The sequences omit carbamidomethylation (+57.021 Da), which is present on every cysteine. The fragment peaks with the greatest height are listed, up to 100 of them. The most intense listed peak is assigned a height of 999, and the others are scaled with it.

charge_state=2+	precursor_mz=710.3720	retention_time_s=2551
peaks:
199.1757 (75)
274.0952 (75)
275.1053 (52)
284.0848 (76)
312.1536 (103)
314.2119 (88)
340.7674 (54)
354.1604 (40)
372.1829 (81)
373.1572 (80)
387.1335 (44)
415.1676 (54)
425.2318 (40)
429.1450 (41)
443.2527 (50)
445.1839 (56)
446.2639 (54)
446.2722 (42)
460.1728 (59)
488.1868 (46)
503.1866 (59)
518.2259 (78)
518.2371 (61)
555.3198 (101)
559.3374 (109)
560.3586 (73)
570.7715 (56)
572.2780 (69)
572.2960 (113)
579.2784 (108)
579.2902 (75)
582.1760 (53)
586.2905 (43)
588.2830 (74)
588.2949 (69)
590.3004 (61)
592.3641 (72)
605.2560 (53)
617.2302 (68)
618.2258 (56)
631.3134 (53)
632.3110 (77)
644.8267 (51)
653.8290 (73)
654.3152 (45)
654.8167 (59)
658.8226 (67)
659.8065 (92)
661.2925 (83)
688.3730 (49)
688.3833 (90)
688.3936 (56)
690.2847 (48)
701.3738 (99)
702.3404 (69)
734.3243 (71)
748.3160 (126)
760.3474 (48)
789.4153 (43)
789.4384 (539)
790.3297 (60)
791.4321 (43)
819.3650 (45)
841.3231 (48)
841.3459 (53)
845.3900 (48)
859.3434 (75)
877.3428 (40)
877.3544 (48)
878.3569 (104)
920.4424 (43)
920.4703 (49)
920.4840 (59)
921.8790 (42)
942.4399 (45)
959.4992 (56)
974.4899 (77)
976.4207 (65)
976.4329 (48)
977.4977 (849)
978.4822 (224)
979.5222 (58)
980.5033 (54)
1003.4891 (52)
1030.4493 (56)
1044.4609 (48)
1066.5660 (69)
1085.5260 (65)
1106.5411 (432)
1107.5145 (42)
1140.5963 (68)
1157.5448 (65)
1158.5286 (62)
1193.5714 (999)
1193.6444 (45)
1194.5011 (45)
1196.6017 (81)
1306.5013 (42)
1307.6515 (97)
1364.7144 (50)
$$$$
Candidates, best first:
#1 ILSEGMTELEVAK	99%
PTMs: none | Precursor error: -2.3 ppm | Bonds covered: 9 of 12 | Protein: Methionine aminopeptidase 1, mitochondrial (NEF87_001795, A0ABY6HPR6) | Organism: Candidatus Lokiarchaeum
Labelled peaks: 314.2119 (b3), 425.2318 (b4-H2O), 443.2527 (b4), 446.2639 (y4), 559.3374 (y5), 588.2830 (y11-H2O++), 631.3134 (b6), 644.8267 (y12-H2O++), 653.8290 (y12++), 688.3833 (y6), 701.3738 (p-H2O++), 789.4384 (y7), 920.4703 (y8), 959.4992 (y9-H2O), 974.4899 (b9), 977.4977 (y9), 1085.5260 (b10-H2O), 1106.5411 (y10), 1193.5714 (y11)

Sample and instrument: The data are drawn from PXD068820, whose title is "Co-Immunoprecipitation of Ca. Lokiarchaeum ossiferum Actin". Origin (species): Candidatus Lokiarchaeum ossiferum. Sample details: material: formaldehyde-crosslinked cell lysate; treatment: anti-Lokiactin antibody pull-down; extract: immunoprecipitation, on-bead digest. Proteins were digested with trypsin. Instrument of acquisition: timsTOF HT.